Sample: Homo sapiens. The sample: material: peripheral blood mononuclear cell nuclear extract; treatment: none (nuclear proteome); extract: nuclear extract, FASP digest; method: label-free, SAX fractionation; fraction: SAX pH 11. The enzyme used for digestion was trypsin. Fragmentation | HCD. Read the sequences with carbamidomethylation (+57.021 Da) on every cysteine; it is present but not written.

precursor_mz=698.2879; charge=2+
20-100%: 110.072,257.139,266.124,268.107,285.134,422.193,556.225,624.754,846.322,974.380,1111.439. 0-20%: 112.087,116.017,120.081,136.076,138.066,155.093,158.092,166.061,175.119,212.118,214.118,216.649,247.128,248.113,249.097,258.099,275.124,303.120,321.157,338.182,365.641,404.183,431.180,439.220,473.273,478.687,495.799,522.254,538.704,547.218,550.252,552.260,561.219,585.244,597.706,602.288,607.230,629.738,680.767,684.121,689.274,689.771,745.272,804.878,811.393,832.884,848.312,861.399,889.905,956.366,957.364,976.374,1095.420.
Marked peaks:
285.134 b2
1111.439 y8
556.225 y8++
110.072 Imm-H
974.380 y7
846.322 y6
624.754 y9++
422.193 b3
257.139 a2
266.124 int(HQ)
404.183 b3-H2O
547.218 y8-H2O++
175.119 y1
745.272 y5
275.124 int(HH)
585.244 y4
956.366 y7-H2O
689.771 parent-NH3++
550.252 b4
120.081 Imm-F
478.687 y7-H2O++
321.157 y2-NH3
158.092 y1-NH3
247.128 int(HH-CO)
112.087 Imm-R-NH3
338.182 y2
136.076 Imm-Y
522.254 a4
Sequence: FHHQTCSCYR
Certainty: 99%
Modified residues: only the fixed ones; Matched intensity: 77%; Neutral mass: 1394.561 Da